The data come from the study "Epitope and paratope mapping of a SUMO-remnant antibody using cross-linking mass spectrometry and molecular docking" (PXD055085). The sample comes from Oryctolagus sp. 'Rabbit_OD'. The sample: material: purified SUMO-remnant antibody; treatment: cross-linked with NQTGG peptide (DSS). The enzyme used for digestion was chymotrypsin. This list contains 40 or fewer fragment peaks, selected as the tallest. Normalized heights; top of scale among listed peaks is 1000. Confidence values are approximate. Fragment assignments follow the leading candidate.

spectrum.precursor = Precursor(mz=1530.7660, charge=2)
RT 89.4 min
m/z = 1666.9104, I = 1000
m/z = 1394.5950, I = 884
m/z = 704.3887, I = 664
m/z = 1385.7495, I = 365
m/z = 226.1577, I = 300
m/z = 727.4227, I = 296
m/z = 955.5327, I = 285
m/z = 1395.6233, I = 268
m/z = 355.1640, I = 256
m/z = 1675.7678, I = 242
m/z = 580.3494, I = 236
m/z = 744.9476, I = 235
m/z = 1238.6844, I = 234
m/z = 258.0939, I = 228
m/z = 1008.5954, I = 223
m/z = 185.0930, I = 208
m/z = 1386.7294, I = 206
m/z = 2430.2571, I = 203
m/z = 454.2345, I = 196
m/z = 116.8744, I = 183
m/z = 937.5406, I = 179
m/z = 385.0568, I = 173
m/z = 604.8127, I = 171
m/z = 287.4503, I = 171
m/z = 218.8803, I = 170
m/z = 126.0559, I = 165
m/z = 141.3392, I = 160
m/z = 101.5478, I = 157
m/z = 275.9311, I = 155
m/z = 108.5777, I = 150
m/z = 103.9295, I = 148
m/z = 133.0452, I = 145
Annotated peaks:
immonium C(cam): 133.0452
int. PS: 185.0930
int. PK: 226.1577
int. PC(+57.02): 258.0939
int. PKAPSV: 580.3494
y7: 704.3887
b10: 955.5327
b13: 1238.6844
b14: 1385.7495
y13: 1394.5950
b17: 1666.9104
y16: 1675.7678
Proposed sequence: VTVSSGQPKAPSVFPLAPC(+57.02)C(+57.02)GDTPSSTVTL
Match probability: 60%
Competing matches: none